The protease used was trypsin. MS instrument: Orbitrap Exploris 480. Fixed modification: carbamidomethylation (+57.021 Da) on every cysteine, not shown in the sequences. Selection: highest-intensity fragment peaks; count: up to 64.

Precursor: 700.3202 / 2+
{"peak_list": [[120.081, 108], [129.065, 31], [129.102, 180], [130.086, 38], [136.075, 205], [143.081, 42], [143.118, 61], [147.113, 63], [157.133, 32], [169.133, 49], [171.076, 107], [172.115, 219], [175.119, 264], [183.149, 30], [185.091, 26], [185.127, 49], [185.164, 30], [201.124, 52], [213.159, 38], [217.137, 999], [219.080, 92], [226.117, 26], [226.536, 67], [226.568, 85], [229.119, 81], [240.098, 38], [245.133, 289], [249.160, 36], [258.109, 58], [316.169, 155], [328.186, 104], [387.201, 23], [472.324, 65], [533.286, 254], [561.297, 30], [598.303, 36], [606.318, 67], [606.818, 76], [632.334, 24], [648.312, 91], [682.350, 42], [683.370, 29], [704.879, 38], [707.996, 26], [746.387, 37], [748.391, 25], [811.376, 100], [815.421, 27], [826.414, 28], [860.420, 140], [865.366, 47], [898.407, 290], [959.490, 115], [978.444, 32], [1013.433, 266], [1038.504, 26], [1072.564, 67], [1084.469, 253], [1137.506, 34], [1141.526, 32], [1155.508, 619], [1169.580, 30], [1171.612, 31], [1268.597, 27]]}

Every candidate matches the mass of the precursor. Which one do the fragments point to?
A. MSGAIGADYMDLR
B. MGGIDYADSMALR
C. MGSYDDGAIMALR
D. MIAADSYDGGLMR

The answer is MIAADSYDGGLMR, option D. Looking at matched b and y ions, we get 3 for A, 2 for B, 2 for C and 12 for D.

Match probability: 99%
Peaks accounted for: 136.08 (imm. Y) | 143.08 (int AA) | 157.13 (int IA-CO) | 175.12 (y1) | 185.13 (int IA) | 217.14 (a2) | 245.13 (b2) | 258.11 (int AAD) | 316.17 (b3) | 387.20 (b4) | 533.29 (y5) | 648.31 (y6) | 811.38 (y7) | 898.41 (y8) | 1013.43 (y9) | 1084.47 (y10) | 1137.51 (y11-H2O) | 1155.51 (y11) | 1268.60 (y12)